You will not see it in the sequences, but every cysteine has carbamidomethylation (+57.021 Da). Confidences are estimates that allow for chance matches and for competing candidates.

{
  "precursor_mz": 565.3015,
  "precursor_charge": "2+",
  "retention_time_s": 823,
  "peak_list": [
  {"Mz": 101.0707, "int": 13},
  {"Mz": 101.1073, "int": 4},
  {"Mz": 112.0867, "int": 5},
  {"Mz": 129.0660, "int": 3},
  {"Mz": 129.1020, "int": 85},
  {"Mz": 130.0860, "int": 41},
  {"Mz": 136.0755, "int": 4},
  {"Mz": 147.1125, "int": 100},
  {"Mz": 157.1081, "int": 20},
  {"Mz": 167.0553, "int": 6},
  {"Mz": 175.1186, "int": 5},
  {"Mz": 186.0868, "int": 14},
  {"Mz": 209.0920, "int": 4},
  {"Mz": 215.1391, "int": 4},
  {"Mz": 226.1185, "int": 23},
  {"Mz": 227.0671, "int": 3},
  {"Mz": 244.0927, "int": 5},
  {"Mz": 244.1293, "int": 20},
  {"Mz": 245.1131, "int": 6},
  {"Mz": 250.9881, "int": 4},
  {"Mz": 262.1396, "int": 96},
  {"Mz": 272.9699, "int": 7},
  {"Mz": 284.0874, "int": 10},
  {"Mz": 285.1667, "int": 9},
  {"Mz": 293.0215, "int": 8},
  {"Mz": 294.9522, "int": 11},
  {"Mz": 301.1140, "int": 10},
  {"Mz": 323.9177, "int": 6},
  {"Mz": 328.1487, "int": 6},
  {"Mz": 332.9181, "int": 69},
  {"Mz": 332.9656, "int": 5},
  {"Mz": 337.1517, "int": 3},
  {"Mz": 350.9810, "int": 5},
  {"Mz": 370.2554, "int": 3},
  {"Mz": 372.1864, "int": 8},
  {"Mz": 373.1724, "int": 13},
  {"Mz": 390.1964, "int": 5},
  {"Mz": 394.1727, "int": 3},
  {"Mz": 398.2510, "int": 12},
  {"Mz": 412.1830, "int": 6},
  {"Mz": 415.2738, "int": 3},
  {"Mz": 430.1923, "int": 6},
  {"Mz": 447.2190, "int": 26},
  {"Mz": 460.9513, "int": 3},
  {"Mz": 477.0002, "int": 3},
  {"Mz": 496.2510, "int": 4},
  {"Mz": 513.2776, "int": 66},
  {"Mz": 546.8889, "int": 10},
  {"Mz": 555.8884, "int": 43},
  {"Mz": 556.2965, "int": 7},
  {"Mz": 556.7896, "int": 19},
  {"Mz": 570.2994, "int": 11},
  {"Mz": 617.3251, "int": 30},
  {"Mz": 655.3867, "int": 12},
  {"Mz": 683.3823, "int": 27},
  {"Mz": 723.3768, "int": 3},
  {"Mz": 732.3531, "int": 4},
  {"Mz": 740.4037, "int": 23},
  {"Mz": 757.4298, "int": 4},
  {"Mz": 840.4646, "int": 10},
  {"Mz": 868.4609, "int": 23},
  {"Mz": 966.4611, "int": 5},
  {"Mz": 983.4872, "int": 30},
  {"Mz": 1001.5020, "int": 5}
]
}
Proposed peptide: RQLDGLGQDK (99%)
Chemical formula: C46H80N16O17
Theoretical neutral mass: 1128.5887 Da
Mass error: -0.3 ppm
Intensity explained: 73%
Cleavages seen: 8 of 9
Marked peaks:
147.11	y1
262.14	y2
129.10	y1-H2O
513.28	b4
130.09	y1-NH3
617.33	y6
983.49	b9
683.38	b6
447.22	y4
868.46	b8
740.40	b7
244.13	y2-H2O
556.79	parent-NH3^2+
186.09	int. GQ
101.07	imm. Q
373.17	y3-NH3
655.39	a6
398.25	b3
570.30	b5
301.11	int. GQD
840.46	a8
285.17	b2
372.19	y3-H2O
556.30	parent-H2O^2+
430.19	y4-NH3
245.11	y2-NH3
390.20	y3
966.46	b9-NH3
112.09	imm. R-NH3
244.09	int. QD
732.35	y7
496.25	b4-NH3
101.11	imm. K
723.38	b7-NH3
370.26	a3

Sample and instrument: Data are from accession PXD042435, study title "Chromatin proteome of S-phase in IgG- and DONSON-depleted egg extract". The origin of the sample is Xenopus laevis. The sample: material: egg extract replicating chromatin; fraction: band 08. Proteins were subjected to digestion with trypsin. Acquired on Orbitrap Fusion Lumos.